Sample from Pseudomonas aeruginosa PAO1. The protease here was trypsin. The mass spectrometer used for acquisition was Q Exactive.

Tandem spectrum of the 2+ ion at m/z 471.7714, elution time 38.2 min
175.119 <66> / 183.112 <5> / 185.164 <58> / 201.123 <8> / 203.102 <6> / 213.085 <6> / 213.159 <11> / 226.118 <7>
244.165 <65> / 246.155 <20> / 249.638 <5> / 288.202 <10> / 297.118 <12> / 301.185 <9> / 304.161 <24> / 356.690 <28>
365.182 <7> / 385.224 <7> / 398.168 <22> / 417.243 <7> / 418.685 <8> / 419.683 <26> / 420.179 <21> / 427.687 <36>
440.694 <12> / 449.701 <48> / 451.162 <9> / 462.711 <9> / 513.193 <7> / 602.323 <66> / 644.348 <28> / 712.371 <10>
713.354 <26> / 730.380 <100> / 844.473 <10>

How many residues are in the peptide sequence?
Residues: 8.

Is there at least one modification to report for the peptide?
None.

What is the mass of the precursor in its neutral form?
Taking the proton mass 1.00728 off the m/z and then multiplying by 2 gives 941.528 Da.

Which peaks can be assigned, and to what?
[(175.119, "y1 +R"), (304.161, "y2 +E"), (417.243, "y3 +I"), (602.323, "y5 +GQ"), (730.380, "y6 +Q"), (213.159, "b2 +VL"), (712.371, "y6-H2O"), (713.354, "y6-NH3"), (356.690, "y6-H2O++"), (185.164, "a2")]

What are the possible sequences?
1. VLQGQIER | 99%

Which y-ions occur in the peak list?
y1, y2, y3, y5 and y6.

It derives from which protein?
Two-component sensor PhoQ (phoQ, Q9I4F8), residues 276 to 283.

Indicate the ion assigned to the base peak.
The signal at m/z 730.380 corresponds to y6, namely the last 6 residues (QGQIER), charge 1+.